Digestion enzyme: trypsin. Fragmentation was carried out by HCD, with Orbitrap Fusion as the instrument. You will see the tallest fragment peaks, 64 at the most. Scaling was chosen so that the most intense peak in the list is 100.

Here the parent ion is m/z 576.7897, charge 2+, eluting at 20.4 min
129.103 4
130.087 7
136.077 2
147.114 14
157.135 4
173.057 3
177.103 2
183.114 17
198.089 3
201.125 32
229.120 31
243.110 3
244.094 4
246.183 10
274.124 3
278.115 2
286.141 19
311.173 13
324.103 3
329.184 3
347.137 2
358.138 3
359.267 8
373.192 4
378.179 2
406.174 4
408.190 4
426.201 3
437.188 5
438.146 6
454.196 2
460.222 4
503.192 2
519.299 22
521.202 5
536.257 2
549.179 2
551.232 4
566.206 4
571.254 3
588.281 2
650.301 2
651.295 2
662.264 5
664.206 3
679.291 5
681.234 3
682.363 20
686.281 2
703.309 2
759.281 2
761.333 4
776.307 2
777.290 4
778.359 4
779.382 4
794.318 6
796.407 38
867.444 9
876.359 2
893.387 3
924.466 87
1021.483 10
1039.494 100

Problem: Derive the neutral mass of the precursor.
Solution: 1151.565 Da, which is the difference m/z − 1.00728 multiplied by 2.

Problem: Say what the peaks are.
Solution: 147.114 = y1 +K, 246.183 = y2 +V, 359.267 = y3 +L, 519.299 = y4 +C[Carbamidomethyl], 682.363 = y5 +Y, 796.407 = y6 +N, 867.444 = y7 +A, 924.466 = y8 +G, 1039.494 = y9 +D, 229.120 = b2 +ID, 286.141 = b3 +G, 794.318 = b7, 129.103 = y1-H2O, 130.087 = y1-NH3, 779.382 = y6-NH3, 1021.483 = y9-H2O, 454.196 = b5-NH3, 776.307 = b7-H2O, 777.290 = b7-NH3, 201.125 = a2, 173.057 = internal-DG, 243.110 = internal-GAN, 244.094 = internal-DGA, 274.124 = internal-C[Carbamidomethyl]L, 278.115 = internal-NY, 324.103 = internal-YC[Carbamidomethyl], 358.138 = internal-DGAN, 373.192 = internal-C[Carbamidomethyl]LV, 406.174 = internal-GANY, 437.188 = internal-YC[Carbamidomethyl]L, 438.146 = internal-NYC[Carbamidomethyl], 536.257 = internal-YC[Carbamidomethyl]LV, 551.232 = internal-NYC[Carbamidomethyl]L, 136.077 = immonium Y

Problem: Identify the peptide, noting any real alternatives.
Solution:
* IDGANYC[Carbamidomethyl]LVK (very high, 99%)

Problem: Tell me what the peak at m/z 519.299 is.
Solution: The annotation at m/z 519.299 is y4, which stands for the last 4 residues (CLVK), charge 1+.

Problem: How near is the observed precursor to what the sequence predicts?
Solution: +0.3 ppm, based on a calculated m/z of 576.7895.

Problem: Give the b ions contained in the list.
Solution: b2, b3 and b7.